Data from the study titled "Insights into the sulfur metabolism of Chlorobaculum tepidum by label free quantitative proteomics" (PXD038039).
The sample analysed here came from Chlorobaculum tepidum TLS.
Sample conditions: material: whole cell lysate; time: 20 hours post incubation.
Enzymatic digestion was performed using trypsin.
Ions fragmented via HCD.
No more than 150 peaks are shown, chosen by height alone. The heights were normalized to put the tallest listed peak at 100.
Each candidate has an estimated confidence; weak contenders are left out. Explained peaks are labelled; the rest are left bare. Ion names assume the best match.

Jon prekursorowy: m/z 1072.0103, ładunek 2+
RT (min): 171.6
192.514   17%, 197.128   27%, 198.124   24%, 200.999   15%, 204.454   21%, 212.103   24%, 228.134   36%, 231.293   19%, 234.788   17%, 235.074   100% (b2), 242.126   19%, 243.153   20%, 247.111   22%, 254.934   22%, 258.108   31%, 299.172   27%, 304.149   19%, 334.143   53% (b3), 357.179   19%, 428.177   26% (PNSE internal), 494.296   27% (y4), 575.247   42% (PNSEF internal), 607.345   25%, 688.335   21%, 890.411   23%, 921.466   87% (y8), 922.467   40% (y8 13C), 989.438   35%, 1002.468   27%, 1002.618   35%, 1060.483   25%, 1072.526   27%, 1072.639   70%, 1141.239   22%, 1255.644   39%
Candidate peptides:
- SM(+15.99)VFFNFGYLPNSEFISK (0.60)
Precursor neutral mass: 2142.006 Da